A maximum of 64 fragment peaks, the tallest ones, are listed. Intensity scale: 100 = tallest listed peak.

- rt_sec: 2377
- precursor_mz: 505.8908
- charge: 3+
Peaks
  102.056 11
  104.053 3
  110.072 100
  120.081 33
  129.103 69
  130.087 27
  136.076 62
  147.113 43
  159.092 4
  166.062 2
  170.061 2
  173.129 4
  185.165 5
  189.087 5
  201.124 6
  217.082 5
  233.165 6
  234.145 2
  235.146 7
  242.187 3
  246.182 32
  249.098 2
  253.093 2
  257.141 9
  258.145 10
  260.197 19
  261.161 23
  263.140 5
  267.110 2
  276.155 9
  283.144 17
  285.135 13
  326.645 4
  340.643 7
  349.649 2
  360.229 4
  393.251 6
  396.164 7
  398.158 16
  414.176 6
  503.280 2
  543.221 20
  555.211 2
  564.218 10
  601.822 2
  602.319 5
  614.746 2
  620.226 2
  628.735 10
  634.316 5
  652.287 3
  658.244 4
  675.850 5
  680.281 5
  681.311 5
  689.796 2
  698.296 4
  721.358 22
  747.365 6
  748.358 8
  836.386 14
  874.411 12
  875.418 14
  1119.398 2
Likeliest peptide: HFEEHN[Deamidated]SMNELK (confidence 0.99)
Chemical formula: C64H94N18O23S | Calculated monoisotopic mass: 1514.6460 Da | Precursor mass error: +3.0 ppm | Explained intensity: 61% | Bonds covered: 11 of 11 | Protein: Nucleolar and spindle-associated protein 1 (NUSAP1, Q9BXS6) | Residues the ladder does not order: none
Ion assignments: {"E immonium": 102.06, "M immonium": 104.05, "H immonium": 110.07, "F immonium": 120.08, "y1-H2O": 129.10, "y1-NH3": 130.09, "y1": 147.11, "y2-H2O": 242.19, "int(EH-H2O)": 249.10, "int(HN[Deamidated])": 253.09, "a2": 257.14, "y2": 260.20, "int(EH)": 267.11, "b2": 285.14, "b5++": 340.64, "b3-H2O": 396.16, "b6++": 398.16, "b3": 414.18, "y4": 503.28, "b4": 543.22, "b9-H2O++": 555.21, "b9++": 564.22, "b10-NH3++": 620.23, "b10++": 628.74, "y5": 634.32, "a5": 652.29, "b5": 680.28, "y11++": 689.80, "y6": 721.36, "y7": 836.39}

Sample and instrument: The biological source of the sample is Homo sapiens. Protein cleavage by trypsin. Spectra were acquired by HCD fragmentation.